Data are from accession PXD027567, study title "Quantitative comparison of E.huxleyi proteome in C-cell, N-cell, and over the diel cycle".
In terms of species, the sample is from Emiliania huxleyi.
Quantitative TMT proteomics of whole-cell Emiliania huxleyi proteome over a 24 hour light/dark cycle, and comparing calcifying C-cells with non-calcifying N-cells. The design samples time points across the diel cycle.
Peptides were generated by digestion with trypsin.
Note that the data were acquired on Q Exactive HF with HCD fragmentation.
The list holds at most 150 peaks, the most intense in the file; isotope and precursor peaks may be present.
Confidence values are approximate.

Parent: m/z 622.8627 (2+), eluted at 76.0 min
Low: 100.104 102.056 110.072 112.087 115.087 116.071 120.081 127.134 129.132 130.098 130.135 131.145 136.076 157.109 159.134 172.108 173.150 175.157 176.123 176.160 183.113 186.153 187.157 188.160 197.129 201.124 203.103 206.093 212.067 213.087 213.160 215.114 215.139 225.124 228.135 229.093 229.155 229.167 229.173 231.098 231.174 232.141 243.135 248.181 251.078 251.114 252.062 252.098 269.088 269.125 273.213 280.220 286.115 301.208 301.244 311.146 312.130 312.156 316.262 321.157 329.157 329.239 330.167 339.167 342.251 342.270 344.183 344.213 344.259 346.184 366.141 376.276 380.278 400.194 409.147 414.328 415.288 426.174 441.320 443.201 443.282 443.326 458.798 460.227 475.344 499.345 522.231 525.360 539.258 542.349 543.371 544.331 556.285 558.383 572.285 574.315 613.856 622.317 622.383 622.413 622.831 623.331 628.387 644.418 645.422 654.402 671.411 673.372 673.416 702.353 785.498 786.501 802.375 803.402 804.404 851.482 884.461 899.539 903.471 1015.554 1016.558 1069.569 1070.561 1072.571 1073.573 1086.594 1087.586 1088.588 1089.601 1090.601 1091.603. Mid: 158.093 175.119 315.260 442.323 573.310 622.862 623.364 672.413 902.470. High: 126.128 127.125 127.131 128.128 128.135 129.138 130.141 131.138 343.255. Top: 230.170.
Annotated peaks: y(1) +R 175.119, y(2) +G 232.141, y(3) +N 346.184, y(4) +N 460.227, y(5) +L 573.310, y(6) +E 702.353, y(7) +T 803.402, y(8) +V 902.470, b(1) +[TMT6plex]-L 343.255, b(2) +V 442.323, b(3) +T 543.371, b(4) +E 672.413, b(5) +L 785.498, b(6) +N 899.539, y(1)-H2O 157.109, y(1)-NH3 158.093, y(2)-NH3 215.114, y(3)-NH3 329.157, y(4)-NH3 443.201, y(5)-NH3 556.285, y(8)-H2O 884.461, b(3)-H2O 525.360, b(4)-H2O 654.402, a(1) 315.260, a(2) 414.328, a(4) 644.418, precursor-H2O(2+) 613.856, precursor(2+) 622.862, internal VT-H2O 183.113, internal VT 201.124, internal TE-CO 203.103, internal TE-H2O 213.087, internal EL-CO 215.139, internal EL-H2O 225.124, internal LN 228.135, internal NN 229.093, internal TE 231.098, internal EL 243.135, internal NNG 286.115, internal VTE-H2O 312.156, internal VTE 330.167, internal TEL 344.183, Imm-E 102.056, Imm-R-NH3 112.087, tag ion 230.170, tag reporter 126.128, tag reporter 127.125, tag reporter 127.131, tag reporter 127.134, tag reporter 128.128, tag reporter 128.135, tag reporter 129.132, tag reporter 129.138, tag reporter 130.135, tag reporter 130.141, tag reporter 131.138, tag reporter 131.145, y(1) iso1 176.123, tag ion iso1 231.174, a(1) iso1 316.262, b(1) iso1 344.259, b(2) iso1 443.326, y(5) iso1 574.315, precursor(2+) iso1 623.364, a(4) iso1 645.422, b(4) iso1 673.416, b(5) iso1 786.501, y(7) iso1 804.404, y(8) iso1 903.471
Sequence: [TMT6plex]-LVTELNNGR - 99%
Modifications: a TMT 6/10/11-plex tag on the N-terminus | Calculated mass: 1243.7087 Da | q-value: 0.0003 | Protein match: Light harvesting protein (Lhcf23, R1EY91) | Taxon: Emiliania huxleyi | Order not fixed by the main ion series: none